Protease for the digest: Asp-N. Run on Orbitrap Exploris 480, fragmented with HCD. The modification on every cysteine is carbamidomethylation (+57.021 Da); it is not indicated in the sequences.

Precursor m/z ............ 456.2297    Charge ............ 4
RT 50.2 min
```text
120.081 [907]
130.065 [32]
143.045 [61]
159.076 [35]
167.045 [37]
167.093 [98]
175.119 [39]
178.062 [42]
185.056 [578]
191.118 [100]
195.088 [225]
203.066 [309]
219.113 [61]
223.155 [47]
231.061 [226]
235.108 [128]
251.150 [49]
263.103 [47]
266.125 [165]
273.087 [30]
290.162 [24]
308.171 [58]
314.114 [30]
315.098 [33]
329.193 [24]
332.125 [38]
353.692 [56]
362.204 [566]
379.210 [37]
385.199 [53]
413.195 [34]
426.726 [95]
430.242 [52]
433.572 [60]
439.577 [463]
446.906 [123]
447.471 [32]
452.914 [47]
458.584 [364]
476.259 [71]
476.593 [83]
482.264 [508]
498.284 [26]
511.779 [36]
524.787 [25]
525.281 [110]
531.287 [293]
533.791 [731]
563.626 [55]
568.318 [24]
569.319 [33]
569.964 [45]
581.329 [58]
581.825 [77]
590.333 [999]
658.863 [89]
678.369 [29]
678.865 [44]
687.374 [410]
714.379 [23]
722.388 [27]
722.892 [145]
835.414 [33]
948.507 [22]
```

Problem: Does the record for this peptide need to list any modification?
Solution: No reportable modification.

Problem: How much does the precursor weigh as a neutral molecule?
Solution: 1820.890 Da. Working: subtract the proton mass 1.00728 from the m/z, then multiply by 4.

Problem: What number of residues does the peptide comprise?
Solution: It has 16 residues.

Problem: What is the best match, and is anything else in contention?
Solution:
  DDFAGHLTLEHRTGPR (confidence 0.99)

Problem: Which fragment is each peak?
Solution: immonium F at 120.081, internal TG at 159.076, internal GH-CO at 167.093, y1 at 175.119, internal FA-CO at 191.118, internal GH at 195.088, a2 at 203.066, internal FA at 219.113, internal HL-CO at 223.155, b2 at 231.061, internal DF-CO at 235.108, internal HL at 251.150, internal DF at 263.103, internal AGH at 266.125, internal GHL at 308.171, y3 at 329.193, y6-NH3^2+ at 353.692, y6^2+ at 362.204, internal AGHL at 379.210, internal FAGH at 413.195, y7^2+ at 426.726, y4 at 430.242, y11^3+ at 439.577, y12^3+ at 458.584, y13^3+ at 482.264, y9-H2O^2+ at 524.787, y9-NH3^2+ at 525.281, y14^3+ at 531.287, y9^2+ at 533.791, y5-NH3 at 569.319, y10-H2O^2+ at 581.329, y10-NH3^2+ at 581.825, y10^2+ at 590.333, y11^2+ at 658.863, y12-H2O^2+ at 678.369, y12-NH3^2+ at 678.865, y12^2+ at 687.374, y13-NH3^2+ at 714.379, y13^2+ at 722.892, y7-NH3 at 835.414, y8-NH3 at 948.507

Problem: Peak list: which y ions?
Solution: y1, y3, y4, y6, y7, y9, y10, y11, y12, y13 and y14.

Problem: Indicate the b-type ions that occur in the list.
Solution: b2.